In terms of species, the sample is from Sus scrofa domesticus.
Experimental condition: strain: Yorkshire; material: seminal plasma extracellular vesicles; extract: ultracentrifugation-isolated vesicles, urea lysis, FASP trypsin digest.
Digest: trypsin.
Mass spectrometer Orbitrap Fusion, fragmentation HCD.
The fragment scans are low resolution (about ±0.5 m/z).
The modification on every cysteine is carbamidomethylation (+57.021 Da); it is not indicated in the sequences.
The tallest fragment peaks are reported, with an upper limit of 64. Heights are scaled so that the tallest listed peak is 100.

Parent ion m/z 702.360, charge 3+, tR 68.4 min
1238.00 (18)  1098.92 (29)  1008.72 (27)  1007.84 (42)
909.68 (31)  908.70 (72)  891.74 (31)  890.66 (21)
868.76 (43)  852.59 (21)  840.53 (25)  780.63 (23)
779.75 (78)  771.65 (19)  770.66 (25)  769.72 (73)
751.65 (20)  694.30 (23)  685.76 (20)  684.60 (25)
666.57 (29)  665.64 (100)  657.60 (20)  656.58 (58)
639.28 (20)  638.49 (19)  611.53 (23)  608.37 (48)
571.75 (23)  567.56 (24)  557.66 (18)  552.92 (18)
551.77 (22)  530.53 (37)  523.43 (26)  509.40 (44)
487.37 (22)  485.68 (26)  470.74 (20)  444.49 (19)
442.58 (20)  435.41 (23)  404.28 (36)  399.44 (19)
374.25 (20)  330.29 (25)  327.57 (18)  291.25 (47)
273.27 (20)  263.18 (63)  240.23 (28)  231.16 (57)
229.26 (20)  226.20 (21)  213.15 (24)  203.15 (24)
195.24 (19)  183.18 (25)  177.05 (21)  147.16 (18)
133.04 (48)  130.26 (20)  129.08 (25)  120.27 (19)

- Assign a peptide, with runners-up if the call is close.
  [-17.0265]-QKGPDFLVTEVENGGFLGSK
P(correct): 99%

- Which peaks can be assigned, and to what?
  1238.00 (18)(y(12))  1098.92 (29)(b(10))  1008.72 (27)(y(10)+i)  1007.84 (42)(y(10))
909.68 (31)(y(9)+i)  908.70 (72)(y(9))  891.74 (31)(unassigned)  890.66 (21)(y(9)-H2O)
868.76 (43)(b(8))  852.59 (21)(unassigned)  840.53 (25)(unassigned)  780.63 (23)(y(8)+i)
779.75 (78)(y(8))  771.65 (19)(unassigned)  770.66 (25)(b(7)+i)  769.72 (73)(b(7))
751.65 (20)(b(7)-H2O)  694.30 (23)(unassigned)  685.76 (20)(unassigned)  684.60 (25)(unassigned)
666.57 (29)(y(7)+i)  665.64 (100)(y(7))  657.60 (20)(b(6)+i)  656.58 (58)(b(6))
639.28 (20)(unassigned)  638.49 (19)(b(6)-H2O)  611.53 (23)(unassigned)  608.37 (48)(y(6))
571.75 (23)(unassigned)  567.56 (24)(unassigned)  557.66 (18)(unassigned)  552.92 (18)(unassigned)
551.77 (22)(y(5))  530.53 (37)(unassigned)  523.43 (26)(unassigned)  509.40 (44)(b(5))
487.37 (22)(unassigned)  485.68 (26)(b(9)^2)  470.74 (20)(unassigned)  444.49 (19)(unassigned)
442.58 (20)(unassigned)  435.41 (23)(unassigned)  404.28 (36)(y(4))  399.44 (19)(unassigned)
374.25 (20)(unassigned)  330.29 (25)(unassigned)  327.57 (18)(unassigned)  291.25 (47)(y(3))
273.27 (20)(unassigned)  263.18 (63)(unassigned)  240.23 (28)(b(2))  231.16 (57)(unassigned)
229.26 (20)(unassigned)  226.20 (21)(unassigned)  213.15 (24)(unassigned)  203.15 (24)(unassigned)
195.24 (19)(unassigned)  183.18 (25)(unassigned)  177.05 (21)(unassigned)  147.16 (18)(y(1))
133.04 (48)(unassigned)  130.26 (20)(unassigned)  129.08 (25)(unassigned)  120.27 (19)(imm F)

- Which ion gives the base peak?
  The ion y(7) gives the peak at m/z 665.64; it corresponds to the last 7 residues (GGFLGSK), charge 1+.